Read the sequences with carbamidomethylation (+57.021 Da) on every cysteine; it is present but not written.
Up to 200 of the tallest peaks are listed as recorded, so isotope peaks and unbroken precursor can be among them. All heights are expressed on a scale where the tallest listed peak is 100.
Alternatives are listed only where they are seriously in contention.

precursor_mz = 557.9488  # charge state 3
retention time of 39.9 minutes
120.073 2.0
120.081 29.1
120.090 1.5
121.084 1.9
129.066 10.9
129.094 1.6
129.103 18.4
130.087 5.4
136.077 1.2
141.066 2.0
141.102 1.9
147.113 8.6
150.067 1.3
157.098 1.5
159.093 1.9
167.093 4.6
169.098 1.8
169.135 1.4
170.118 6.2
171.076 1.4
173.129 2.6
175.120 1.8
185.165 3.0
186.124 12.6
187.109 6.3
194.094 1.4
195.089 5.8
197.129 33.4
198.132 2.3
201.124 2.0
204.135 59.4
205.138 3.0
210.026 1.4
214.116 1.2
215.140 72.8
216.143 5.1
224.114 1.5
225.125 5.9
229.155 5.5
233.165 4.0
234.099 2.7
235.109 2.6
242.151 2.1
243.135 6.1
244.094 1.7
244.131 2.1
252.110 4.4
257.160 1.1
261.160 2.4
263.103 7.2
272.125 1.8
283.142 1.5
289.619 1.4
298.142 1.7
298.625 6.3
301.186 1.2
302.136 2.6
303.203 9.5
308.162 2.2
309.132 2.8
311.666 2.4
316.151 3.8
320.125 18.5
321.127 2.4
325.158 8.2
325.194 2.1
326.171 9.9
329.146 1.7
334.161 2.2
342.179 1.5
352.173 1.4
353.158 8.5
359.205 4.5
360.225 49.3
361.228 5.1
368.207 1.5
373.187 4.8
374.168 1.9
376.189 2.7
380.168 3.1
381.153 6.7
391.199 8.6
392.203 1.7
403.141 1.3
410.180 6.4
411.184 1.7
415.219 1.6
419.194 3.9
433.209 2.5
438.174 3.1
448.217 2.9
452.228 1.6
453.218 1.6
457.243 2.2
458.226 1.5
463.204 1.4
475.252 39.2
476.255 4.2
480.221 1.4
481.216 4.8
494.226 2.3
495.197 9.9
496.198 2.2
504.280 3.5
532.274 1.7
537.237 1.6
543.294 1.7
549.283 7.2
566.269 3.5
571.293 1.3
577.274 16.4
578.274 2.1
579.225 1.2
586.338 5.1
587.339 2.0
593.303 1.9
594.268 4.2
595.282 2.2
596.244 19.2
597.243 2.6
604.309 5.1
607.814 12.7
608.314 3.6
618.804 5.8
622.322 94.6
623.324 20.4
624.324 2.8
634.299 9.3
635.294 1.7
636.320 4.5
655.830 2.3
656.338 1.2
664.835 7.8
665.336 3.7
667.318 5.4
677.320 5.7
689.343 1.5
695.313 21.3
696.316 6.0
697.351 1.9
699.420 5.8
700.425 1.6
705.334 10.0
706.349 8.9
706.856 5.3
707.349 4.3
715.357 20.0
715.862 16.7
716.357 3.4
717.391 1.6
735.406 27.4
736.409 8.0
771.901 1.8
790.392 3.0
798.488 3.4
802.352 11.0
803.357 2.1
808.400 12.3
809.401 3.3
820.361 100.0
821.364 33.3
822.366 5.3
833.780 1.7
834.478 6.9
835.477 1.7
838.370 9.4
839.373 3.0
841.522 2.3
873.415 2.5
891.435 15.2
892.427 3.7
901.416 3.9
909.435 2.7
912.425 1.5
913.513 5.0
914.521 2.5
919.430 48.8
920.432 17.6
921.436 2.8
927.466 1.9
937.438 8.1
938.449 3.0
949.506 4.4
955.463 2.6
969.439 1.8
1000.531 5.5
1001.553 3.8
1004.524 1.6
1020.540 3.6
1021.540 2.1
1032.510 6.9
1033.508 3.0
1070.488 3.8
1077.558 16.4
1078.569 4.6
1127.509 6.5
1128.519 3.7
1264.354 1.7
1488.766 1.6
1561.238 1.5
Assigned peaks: 120.081: imm. F | 121.084: imm. F 13C | 129.066: internal GA | 129.103: y1-18 | 130.087: y1-17 | 147.113: y1 | 157.098: internal GV | 167.093: internal GH-28 | 186.124: y2-18 | 187.109: y2-17 | 195.089: internal GH | 204.135: y2 | 205.138: y2 13C | 215.140: a2 | 216.143: a2 13C | 225.125: b2-18 | 233.165: internal IF-28 | 235.109: internal FD-28 | 243.135: b2 | 244.094: internal GAD | 252.110: internal GGH | 261.160: internal IF | 263.103: internal FD | 272.125: internal DGV | 303.203: y3 | 309.132: internal GGHG | 311.666: y6^2+ | 320.125: internal FDG | 321.127: internal FDG 13C | 326.171: b3-18 | 329.146: internal DGVG | 353.158: internal TGGH | 359.205: y7-18^2+ | 360.225: y4 | 361.228: y4 13C | 368.207: y7^2+ | 376.189: internal IFD | 381.153: internal HGAD | 419.194: internal FDGV | 433.209: internal IFDG | 457.243: y5-18 | 458.226: b5 | 475.252: y5 | 476.255: y5 13C | 577.274: b6-18 | 578.274: b6-18 13C | 595.282: b6 | 604.309: y6-18 | 607.814: y12^2+ | 608.314: y12^2+ 13C | 622.322: y6 | 623.324: y6 13C | 624.324: y6 13C2 | 634.299: b7-18 | 636.320: y13^2+ | 655.830: y14-18^2+ | 656.338: y14-18^2+ 13C | 664.835: y14^2+ | 665.336: y14^2+ 13C | 705.334: b8-18 | 706.349: y15-18^2+ | 706.856: y15-18^2+ 13C | 715.357: y15^2+ | 715.862: y15^2+ 13C | 716.357: y15^2+ 13C2 | 717.391: y7-18 | 735.406: y7 | 736.409: y7 13C | 771.901: y16^2+ | 820.361: b9-18 | 821.364: b9-18 13C | 822.366: b9-18 13C2 | 834.478: y8 | 835.477: y8 13C | 838.370: b9 | 839.373: b9 13C | 919.430: b10-18 | 920.432: b10-18 13C | 921.436: b10-18 13C2 | 937.438: b10 | 938.449: b10 13C | 949.506: y9 | 1020.540: y10 | 1021.540: y10 13C | 1032.510: b11-18 | 1033.508: b11-18 13C | 1077.558: y11 | 1078.569: y11 13C
Leading candidate: EITGGHGADVIFDGVGK
P(correct): 99%
Modifications: none; Molecular formula: C73H114N20O25; Calculated mass: 1670.8264 Da; Error: -1.1 ppm; Neutral mass: 1670.825 Da; Order not fixed by the main ion series: none

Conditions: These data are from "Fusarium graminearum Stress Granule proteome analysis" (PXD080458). The sample was prepared from Fusarium graminearum. The sample: extract: stress granule-enriched fraction. The protein sample was treated with trypsin for digestion. Run on Q Exactive.